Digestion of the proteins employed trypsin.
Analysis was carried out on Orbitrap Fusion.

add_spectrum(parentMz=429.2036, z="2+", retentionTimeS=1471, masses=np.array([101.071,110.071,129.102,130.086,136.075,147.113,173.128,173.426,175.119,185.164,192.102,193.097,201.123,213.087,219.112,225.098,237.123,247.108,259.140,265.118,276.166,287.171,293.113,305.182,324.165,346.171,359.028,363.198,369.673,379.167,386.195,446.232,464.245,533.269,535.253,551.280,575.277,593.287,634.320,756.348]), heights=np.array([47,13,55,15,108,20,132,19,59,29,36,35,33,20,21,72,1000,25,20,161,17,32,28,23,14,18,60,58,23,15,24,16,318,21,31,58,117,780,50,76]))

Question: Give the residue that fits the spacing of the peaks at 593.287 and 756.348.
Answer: Subtraction gives 163.061, which matches the residue mass of tyrosine (Y) (163.063).

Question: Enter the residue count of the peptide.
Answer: A total of 7 residues.

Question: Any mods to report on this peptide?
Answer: No reportable modification.

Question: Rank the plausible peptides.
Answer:
1) TYETSTR, probability 99%

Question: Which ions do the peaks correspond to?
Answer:
a2	237.123
y5	593.287
y4	464.245
b2	265.118
y5-H2O	575.277
Y immonium	136.075
y6	756.348
y1	175.119
y3	363.198
int. YE	293.113
b2-H2O	247.108
y6-H2O(2+)	369.673
y2-NH3	259.140
y3-NH3	346.171
y2	276.166
y4-H2O	446.232

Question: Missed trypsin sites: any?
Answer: No.